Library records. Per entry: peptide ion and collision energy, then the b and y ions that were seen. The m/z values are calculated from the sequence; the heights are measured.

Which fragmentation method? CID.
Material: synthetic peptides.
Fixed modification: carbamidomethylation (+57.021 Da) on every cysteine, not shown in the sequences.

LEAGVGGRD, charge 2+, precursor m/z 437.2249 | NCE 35
243.134	54	b2
290.146	2	y2
314.171	18	b3
316.162	5	y7++
347.167	7	y3
370.706	48	b8++
371.193	13	b4
380.683	11	y8++
404.189	61	y4
470.261	27	b5
503.257	9	y5
527.282	4	b6
560.279	23	y6
631.316	100	y7
760.358	4	y8

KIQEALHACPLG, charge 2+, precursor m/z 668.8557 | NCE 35
242.186	2	b2
286.176	40	y3
370.245	2	b3
410.737	3	b7++
446.207	21	y4
499.287	4	b4
517.244	7	y5
526.271	24	b9++
570.325	7	b5
574.798	15	b10++
604.808	4	y11++
631.340	100	b11++
654.303	27	y6
683.409	16	b6
767.387	10	y7
820.468	23	b7
838.424	10	y8
891.505	35	b8
967.467	8	y9
1051.535	76	b9
1095.525	12	y10
1208.609	9	y11

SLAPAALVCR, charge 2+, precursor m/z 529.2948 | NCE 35
201.123	16	b2
272.160	23	b3
335.150	4	y2
393.718	100	y7++
429.237	58	y8++
434.218	8	y3
440.250	2	b5
511.287	7	b6
547.302	8	y4
618.339	4	y5
624.372	7	b7
689.376	2	y6
723.440	4	b8
786.429	71	y7
857.466	21	y8
883.471	1	b9